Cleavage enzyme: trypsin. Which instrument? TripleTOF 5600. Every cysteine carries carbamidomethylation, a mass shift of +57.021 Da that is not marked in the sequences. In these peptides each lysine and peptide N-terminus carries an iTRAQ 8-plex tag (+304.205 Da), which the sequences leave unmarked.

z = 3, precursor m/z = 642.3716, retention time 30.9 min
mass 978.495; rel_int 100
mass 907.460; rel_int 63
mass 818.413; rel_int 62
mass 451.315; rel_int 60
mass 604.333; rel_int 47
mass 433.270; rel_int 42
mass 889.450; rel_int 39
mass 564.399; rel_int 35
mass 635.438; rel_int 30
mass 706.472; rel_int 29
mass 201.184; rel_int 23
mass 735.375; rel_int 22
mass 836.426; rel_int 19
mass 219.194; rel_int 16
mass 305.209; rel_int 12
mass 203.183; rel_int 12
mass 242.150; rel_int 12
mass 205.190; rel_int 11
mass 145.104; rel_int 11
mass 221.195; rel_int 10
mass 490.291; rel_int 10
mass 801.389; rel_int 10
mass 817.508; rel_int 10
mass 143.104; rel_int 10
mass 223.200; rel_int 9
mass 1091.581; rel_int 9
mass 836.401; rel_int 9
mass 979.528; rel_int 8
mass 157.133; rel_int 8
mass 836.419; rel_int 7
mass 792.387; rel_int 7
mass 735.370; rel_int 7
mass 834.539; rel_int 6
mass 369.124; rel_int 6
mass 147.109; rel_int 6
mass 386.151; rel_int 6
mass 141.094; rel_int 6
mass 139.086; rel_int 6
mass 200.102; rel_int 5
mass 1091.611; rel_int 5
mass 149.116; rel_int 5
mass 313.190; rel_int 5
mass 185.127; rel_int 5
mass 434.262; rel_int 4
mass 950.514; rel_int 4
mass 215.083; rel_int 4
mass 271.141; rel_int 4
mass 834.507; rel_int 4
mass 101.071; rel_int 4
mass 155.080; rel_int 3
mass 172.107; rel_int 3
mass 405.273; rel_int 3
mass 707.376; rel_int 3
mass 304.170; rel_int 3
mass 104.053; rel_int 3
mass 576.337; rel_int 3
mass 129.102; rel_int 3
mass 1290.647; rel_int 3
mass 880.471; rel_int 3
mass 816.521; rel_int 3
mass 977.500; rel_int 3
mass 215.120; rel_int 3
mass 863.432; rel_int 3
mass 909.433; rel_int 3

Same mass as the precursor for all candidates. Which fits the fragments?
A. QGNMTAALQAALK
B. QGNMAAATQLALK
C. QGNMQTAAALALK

A, namely QGNMTAALQAALK. Matches among the b and y ions: 13 for A, 7 for B and 8 for C.

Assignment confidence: almost certain
Marked peaks:
101.07,immonium Q
104.05,immonium M
157.13,AL-CO internal
172.11,QA-CO internal
185.13,AL internal
200.10,QA internal
242.15,LQ internal
271.14,QAA internal
305.21,whole tag
405.27,a1
433.27,b1
451.32,y1
490.29,b2
564.40,y2
576.34,a3
604.33,b3
635.44,y3
706.47,y4
707.38,a4
735.38,b4
817.51,y5-NH3
818.41,b5-H2O
834.54,y5
836.43,b5
889.45,b6-H2O
907.46,b6
978.50,b7
1091.58,b8